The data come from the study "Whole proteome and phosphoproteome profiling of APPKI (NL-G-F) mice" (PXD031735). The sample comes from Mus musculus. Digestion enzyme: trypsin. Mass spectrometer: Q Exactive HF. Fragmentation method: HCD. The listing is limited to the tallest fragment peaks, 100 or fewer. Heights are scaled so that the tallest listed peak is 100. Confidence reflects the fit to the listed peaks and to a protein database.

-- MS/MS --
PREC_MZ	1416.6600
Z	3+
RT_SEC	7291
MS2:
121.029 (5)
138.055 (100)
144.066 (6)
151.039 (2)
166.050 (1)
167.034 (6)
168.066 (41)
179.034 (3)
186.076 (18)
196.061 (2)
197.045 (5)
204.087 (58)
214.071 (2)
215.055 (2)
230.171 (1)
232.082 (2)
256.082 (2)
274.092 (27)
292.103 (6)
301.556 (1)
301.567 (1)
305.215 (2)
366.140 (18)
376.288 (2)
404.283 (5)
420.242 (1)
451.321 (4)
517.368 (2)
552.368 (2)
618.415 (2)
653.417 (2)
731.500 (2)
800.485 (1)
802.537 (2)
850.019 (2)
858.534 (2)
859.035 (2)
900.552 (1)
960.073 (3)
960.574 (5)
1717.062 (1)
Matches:
* [+304.2071]-VLTLANFTTK[+304.2071] plus an N-glycan near 2530 Da; its composition is open, taking the precursor as the M+2 isotope peak	90%
Interpreted peaks: HexNAc fragment oxonium at 138.055, HexNAc oxonium at 204.087, HexNAc-2H2O oxonium at 168.066, NeuAc-H2O oxonium at 274.092, HexNAc-H2O oxonium at 186.076, HexHexNAc oxonium at 366.140, NeuAc oxonium at 292.103, HexNAc fragment oxonium at 144.066, Y1(2+)+i at 960.574, b1 at 404.283, y1 at 451.321, Y1(2+) at 960.073, b2 at 517.368, Y0(2+)+i at 859.035, a1 at 376.288, tag ion at 305.215, Y0(2+) at 858.534, b3 at 618.415, y2 at 552.368, y3 at 653.417, b5 at 802.537, b4 at 731.500, y4 at 800.485